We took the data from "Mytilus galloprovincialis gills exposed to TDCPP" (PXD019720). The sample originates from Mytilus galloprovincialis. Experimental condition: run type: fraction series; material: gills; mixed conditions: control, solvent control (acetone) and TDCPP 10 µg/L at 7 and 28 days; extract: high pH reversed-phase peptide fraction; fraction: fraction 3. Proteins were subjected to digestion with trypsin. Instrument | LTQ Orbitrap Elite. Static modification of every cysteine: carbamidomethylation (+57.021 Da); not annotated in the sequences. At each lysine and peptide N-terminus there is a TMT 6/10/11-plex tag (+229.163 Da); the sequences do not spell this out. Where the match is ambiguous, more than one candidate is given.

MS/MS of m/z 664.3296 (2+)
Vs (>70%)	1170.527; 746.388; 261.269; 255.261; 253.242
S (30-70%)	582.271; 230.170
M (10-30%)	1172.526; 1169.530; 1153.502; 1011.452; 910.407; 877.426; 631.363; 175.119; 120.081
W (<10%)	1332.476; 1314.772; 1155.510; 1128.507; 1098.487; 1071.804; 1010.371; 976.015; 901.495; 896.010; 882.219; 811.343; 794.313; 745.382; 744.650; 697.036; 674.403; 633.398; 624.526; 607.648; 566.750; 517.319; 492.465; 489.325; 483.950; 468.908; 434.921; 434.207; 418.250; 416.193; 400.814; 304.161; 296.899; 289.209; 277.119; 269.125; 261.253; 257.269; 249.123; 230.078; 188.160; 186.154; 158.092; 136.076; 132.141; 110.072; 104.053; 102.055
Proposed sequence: STVNDMFER
Reliability: 0.99
Other candidates: n/a
Mods: only the fixed ones
Precursor mass error: +0.4 ppm
Explained intensity: 37%
Bond coverage: 8 of 8
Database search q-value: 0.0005
Precursor neutral mass: 1326.645 Da
Labelled peaks:
102.055,imm. E
104.053,imm. M
120.081,imm. F
158.092,y1-NH3
175.119,y1
230.170,tag ion
289.209,a1
304.161,y2
418.250,b2
434.207,y3-NH3
489.325,a3
517.319,b3
582.271,y4
631.363,b4
746.388,b5
794.313,y6-NH3
811.343,y6
877.426,b6
910.407,y7
1011.452,y8